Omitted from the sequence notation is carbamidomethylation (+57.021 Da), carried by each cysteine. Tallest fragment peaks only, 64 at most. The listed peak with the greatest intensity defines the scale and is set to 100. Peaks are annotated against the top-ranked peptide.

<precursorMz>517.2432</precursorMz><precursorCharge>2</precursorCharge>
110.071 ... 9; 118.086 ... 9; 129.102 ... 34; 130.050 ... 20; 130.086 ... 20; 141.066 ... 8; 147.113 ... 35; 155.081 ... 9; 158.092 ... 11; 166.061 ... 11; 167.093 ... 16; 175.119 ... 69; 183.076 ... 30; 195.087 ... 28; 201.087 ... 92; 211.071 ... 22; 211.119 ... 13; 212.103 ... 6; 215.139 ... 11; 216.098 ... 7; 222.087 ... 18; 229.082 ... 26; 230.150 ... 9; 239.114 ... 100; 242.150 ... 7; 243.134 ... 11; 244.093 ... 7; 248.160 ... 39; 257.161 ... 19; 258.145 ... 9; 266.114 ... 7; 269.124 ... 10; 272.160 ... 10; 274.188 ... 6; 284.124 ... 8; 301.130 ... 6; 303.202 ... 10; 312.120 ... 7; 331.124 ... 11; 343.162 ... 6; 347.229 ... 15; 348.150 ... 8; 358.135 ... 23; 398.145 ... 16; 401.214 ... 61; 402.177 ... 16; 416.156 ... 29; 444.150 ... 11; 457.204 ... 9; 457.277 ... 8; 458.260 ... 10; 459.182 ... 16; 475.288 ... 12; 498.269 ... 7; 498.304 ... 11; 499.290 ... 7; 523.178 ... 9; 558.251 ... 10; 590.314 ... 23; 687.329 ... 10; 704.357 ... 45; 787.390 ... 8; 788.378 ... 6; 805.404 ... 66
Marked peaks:
- 147.11: y1
- 248.16: y2
- 347.23: y3
- 475.29: y4
- 590.31: y5
- 704.36: y6
- 805.40: y7
- 229.08: b2
- 129.10: y1-H2O
- 130.09: y1-NH3
- 230.15: y2-H2O
- 457.28: y4-H2O
- 458.26: y4-NH3
- 687.33: y6-NH3
- 787.39: y7-H2O
- 788.38: y7-NH3
- 211.07: b2-H2O
- 312.12: b3-H2O
- 130.05: a1
- 201.09: a2
- 331.12: internal TND
- 343.16: internal DQV
- 358.14: internal NDQ
- 457.20: internal NDQV
- 459.18: internal TNDQ
Possible identities:
1. (ac)-DATNDQVTK [secure, 99%]
Mods: acetylation on the N-terminus
Chemical formula: C41H68N12O19
Calculated monoisotopic mass: 1032.4724 Da
Mass error: -0.5 ppm
Intensity explained: 47%
Protein match: Isocitrate dehydrogenase [NADP] cytoplasmic (IDH1, O75874)
Protein positions: 50-58

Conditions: Organism of origin: Homo sapiens. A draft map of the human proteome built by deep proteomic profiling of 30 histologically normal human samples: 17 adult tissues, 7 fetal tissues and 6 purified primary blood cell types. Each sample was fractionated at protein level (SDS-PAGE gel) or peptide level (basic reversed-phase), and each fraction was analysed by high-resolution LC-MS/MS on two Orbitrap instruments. Conditions of this sample: clinical group: histologically normal; time: adult; material: testis; extract: SDS-PAGE gel protein fractionation; method: gel fractionation, LTQ Orbitrap Elite; fraction: 15. The sample was digested using trypsin. The spectra were recorded with HCD fragmentation.